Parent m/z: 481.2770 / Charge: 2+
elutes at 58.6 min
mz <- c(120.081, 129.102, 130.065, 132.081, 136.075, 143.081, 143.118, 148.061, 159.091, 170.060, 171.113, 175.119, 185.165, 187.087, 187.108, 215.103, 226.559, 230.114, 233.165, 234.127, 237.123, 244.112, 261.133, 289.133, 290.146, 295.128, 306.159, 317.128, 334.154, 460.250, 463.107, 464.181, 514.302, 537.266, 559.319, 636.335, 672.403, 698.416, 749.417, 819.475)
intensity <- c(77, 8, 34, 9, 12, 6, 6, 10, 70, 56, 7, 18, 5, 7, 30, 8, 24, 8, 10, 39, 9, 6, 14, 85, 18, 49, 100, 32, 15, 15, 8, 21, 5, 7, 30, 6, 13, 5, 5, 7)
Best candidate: AAFIVVADR
Certainty: almost certain, 99%
Theoretical neutral mass: 960.5393 Da
Bond coverage: 6 of 8
Observed mass: 960.539 Da
Explained peaks: imm. F (120.081) | b2 (143.081) | y1 (175.119) | b3 (290.146) | y4 (460.250) | y5 (559.319) | b7 (672.403) | y7 (819.475)

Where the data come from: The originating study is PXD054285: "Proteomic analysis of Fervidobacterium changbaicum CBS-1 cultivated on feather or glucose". Sample origin: Fervidobacterium changbaicum. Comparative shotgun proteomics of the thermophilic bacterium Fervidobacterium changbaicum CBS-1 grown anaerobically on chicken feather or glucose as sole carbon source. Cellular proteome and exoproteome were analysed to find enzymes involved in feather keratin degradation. Bead-beating protein extraction, short SDS-PAGE migration, single band excision, cysteine alkylation, trypsin digestion; Exploris 480 data-dependent acquisition, label-free spectral counting. Experimental condition: strain: CBS-1; genome: CP026721. Proteins were proteolysed with trypsin. Spectrometer: Orbitrap Exploris 480.